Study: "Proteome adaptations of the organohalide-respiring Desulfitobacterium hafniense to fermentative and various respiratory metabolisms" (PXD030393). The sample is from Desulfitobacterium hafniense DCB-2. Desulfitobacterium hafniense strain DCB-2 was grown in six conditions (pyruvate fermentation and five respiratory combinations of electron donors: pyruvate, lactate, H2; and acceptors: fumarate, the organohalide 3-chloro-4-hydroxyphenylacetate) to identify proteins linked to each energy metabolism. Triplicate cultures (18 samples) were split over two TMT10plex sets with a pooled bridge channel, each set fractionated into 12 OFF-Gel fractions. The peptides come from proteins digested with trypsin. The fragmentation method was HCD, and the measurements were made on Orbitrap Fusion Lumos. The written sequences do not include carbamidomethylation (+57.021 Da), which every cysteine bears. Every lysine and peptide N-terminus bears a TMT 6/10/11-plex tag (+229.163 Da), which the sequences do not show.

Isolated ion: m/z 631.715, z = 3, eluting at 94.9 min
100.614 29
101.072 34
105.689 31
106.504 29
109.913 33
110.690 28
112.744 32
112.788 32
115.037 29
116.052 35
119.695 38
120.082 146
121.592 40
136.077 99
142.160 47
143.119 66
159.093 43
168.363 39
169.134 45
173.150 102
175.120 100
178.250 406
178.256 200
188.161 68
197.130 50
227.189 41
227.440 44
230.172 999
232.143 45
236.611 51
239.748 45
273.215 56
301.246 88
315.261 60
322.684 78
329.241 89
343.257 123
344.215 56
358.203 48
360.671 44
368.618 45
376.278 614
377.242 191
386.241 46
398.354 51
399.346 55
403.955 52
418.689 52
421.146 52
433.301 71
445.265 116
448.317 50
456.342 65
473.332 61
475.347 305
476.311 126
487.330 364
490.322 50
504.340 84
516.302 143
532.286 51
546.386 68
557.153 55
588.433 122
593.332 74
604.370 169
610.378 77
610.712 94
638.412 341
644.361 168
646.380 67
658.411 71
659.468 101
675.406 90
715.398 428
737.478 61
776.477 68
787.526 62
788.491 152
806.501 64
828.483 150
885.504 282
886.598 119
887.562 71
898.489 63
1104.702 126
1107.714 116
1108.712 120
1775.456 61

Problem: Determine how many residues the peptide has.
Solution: It contains 14 residues.

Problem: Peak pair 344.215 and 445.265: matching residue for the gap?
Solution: Observed difference: 101.050. Matching residue: threonine (T). Residue mass: 101.048.

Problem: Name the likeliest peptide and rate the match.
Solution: NTAQALGLGTVYVK, 0.99

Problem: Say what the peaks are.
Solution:
Imm-Q	101.072
Imm-Y	136.077
cleaved tag	230.172
b1	344.215
y1	376.278
b2	445.265
y2	475.347
b3	516.302
y3	638.412
b4	644.361
b5	715.398
y4	737.478
b6	828.483
b7	885.504

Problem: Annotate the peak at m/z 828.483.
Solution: At m/z 828.483: b6, corresponding to the first 6 residues (NTAQAL), charge 1+.

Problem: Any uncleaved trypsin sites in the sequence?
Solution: No, none.

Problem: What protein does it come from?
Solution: Diaminopropionate ammonia-lyase (Dhaf_2963, B8FYR3), residues 51 to 64.